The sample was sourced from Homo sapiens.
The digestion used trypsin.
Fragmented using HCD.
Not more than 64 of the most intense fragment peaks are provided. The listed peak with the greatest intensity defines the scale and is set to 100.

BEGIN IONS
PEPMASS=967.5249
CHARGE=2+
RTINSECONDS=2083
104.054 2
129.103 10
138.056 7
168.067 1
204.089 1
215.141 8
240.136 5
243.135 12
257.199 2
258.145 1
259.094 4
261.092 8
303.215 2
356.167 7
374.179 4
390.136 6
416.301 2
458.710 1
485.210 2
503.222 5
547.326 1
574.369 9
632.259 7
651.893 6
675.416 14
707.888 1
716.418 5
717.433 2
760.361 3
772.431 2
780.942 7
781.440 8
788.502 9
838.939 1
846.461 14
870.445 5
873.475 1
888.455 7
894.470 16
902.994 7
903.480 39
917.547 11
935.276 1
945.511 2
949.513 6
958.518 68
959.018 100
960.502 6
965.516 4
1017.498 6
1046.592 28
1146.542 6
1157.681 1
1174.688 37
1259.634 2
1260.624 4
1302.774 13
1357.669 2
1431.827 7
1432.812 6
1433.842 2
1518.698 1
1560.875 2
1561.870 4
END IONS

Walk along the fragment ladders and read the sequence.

Precursor m/z 967.5249 at 2+ works out to 1933.035 Da neutral mass.

y-ion ladder, read starting at the C-terminus, from H2O plus a proton (19.018):
y2 303.215: +284.197 = a gap, perhaps K + R
y3 416.301: +113.086 = L/I
y5 574.369: +158.068 = a gap, perhaps A + S, or G + T
y6 675.416: +101.047 = T
y7 788.502: +113.086 = L/I
y8 917.547: +129.045 = E
y9 1046.592: +129.045 = E
y10 1174.688: +128.096 = K
y11 1302.774: +128.086 = K
y12 1431.827: +129.053 = E
y13 1560.875: +129.048 = E
MH+ - last y ion: 373.17 = an open gap

Start at 1.007 (a proton) and follow the b series from the N-terminus:
b2 243.135: +242.128 = a gap, perhaps E + L/I, or K + N
b3 374.179: +131.044 = M
b4 503.222: +129.043 = E
b5 632.259: +129.037 = E
b6 760.361: +128.102 = K
b7 888.455: +128.094 = K
b8 1017.498: +129.043 = E
b9 1146.542: +129.044 = E
b10 1259.634: +113.092 = L/I

That gives {242.128}MEEKKEELT{158.068}L{284.197}; these steps do not settle the rest. L stands for leucine or isoleucine, which have the same mass.

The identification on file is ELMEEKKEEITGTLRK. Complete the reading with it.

Gap 242.128 -> EL (242.127)
Gap 158.068 -> GT (158.069)
Gap 284.197 -> RK (284.196)
Its calculated mass is 1933.019 Da, and the precursor gives 1933.035.

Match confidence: 0.99
Matched peaks: 959.02 precursor-NH3²⁺, 958.52 precursor-H2O²⁺, 1174.69 y10, 1046.59 y9, 894.47 b15²⁺, 846.46 y14²⁺, 675.42 y6, 1302.77 y11, 243.14 b2, 917.55 y8, 129.10 y1-H2O, 788.50 y7, 574.37 y5, 261.09 ME internal, 215.14 a2, 781.44 y13²⁺+i, 1431.83 y12, 888.46 b7, 902.99 y15²⁺, 780.94 y13²⁺, 632.26 b5, 356.17 b3-H2O, 390.14 MEE internal, 651.89 y11²⁺, 1146.54 b9, 1017.50 b8, 503.22 b4, 240.14 EK-H2O internal, 716.42 y12²⁺, 870.45 b7-H2O, 259.09 EE internal, 374.18 b3, 760.36 b6, 104.05 imm(M), 1259.63 b10, 257.20 KK internal, 303.22 y2, 485.21 b4-H2O, 416.30 y3, 1560.88 y13, 772.43 y13-NH3²⁺, 258.15 EK internal